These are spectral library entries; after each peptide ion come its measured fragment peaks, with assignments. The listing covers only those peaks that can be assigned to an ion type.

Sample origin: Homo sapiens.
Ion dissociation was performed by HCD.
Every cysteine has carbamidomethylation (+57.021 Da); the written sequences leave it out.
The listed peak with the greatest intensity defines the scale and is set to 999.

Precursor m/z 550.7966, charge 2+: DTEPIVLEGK
129.10(124) = y1-18
130.09(35) = y1-17
147.11(44) = y1
183.15(283) = PI-28 internal
185.17(88) = IV-28 internal
186.12(88) = y2-18
187.11(24) = y2-17
189.09(338) = a2
199.07(995) = b2-18
204.13(367) = y2
209.09(49) = EP-18 internal
211.14(233) = PI internal
213.09(59) = TE-18 internal
213.16(82) = IV internal
215.14(14) = LE-28 internal
217.08(191) = b2
227.10(32) = EP internal
231.10(20) = TE internal
243.13(37) = LE internal
310.21(259) = PIV internal
315.17(227) = y3-18
328.11(247) = b3-18
333.18(179) = y3
342.20(37) = VLE internal
346.13(22) = b3
378.24(50) = y7^2+
399.22(15) = VLEG internal
423.30(88) = PIVL internal
425.17(15) = b4-18
428.25(19) = y4-18
439.26(33) = EPIV internal
446.26(418) = y4
455.28(14) = IVLE internal
527.32(22) = y5-18
545.33(486) = y5
609.36(35) = PIVLEG internal
658.41(162) = y6
737.46(46) = y7-18
755.47(999) = y7
866.50(63) = y8-18
884.51(75) = y8
ID confidence: almost certain

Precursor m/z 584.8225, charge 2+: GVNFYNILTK
120.08(169) = immonium F
129.10(999) = a2
130.09(33) = y1-17
136.08(73) = immonium Y
147.11(121) = y1
157.10(271) = b2
200.14(29) = NI-28 internal
228.13(56) = NI internal
230.15(41) = y2-18
234.12(316) = NF-28 internal
248.16(302) = y2
262.12(98) = NF internal
271.14(214) = b3
278.11(190) = YN internal
341.22(26) = NIL internal
361.24(226) = y3
391.20(121) = YNI internal
418.21(23) = b4
425.18(146) = NFY internal
474.33(94) = y4
504.28(23) = YNIL internal
538.26(33) = FYNI internal
539.23(34) = NFYN internal
588.37(224) = y5
733.42(24) = y6-18
751.43(556) = y6
898.50(191) = y7
995.52(114) = y8-17
1012.55(269) = y8
ID confidence: almost certain

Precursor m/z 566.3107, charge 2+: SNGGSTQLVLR
115.05(287) = GG internal
158.09(109) = y1-17
172.07(113) = NG internal
174.09(75) = a2
175.12(999) = y1
184.07(261) = b2-18
185.06(334) = b2-17
185.16(83) = LV-28 internal
202.08(682) = b2
213.16(92) = LV internal
230.11(109) = TQ internal
241.09(130) = b3-18
242.08(225) = b3-17
242.15(128) = QL internal
259.10(134) = b3
271.18(145) = y2-17
288.20(918) = y2
298.12(94) = b4-18
299.10(257) = b4-17
326.25(45) = LVL internal
341.22(110) = QLV internal
386.13(51) = b5-17
387.27(810) = y3
500.36(887) = y4
611.39(243) = y5-17
628.42(669) = y5
729.46(749) = y6
816.49(472) = y7
873.52(348) = y8
912.53(70) = y9-18
930.54(798) = y9
ID confidence: almost certain

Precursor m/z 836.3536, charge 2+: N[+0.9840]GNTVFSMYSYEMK
120.08(22) = immonium F
129.10(65) = y1-18
130.09(22) = y1-17
136.08(66) = immonium Y
147.11(85) = y1
173.06(28) = b2
183.11(25) = TV-18 internal
198.09(20) = NT-18 internal
201.12(22) = TV internal
207.11(26) = FS-28 internal
216.10(52) = NT internal
235.11(46) = FS internal
259.10(14) = a3
269.09(22) = b3-18
273.12(17) = GNT internal
278.15(115) = y2
287.10(181) = b3
293.11(18) = YE internal
297.15(29) = NTV-18 internal
315.16(17) = NTV internal
360.15(18) = a4
370.13(370) = b4-18
371.12(26) = b4-17
388.14(193) = b4
389.18(69) = y3-18
407.19(82) = y3
459.22(69) = a5
469.20(289) = b5-18
487.21(83) = b5
570.26(66) = y4
616.27(51) = b6-18
657.29(227) = y5
820.35(179) = y6
827.35(61) = precursor-18^2+
951.38(152) = y7
1038.43(483) = y8
1167.49(29) = y9-18
1185.49(999) = y9
1284.57(179) = y10
1385.62(69) = y11
ID confidence: almost certain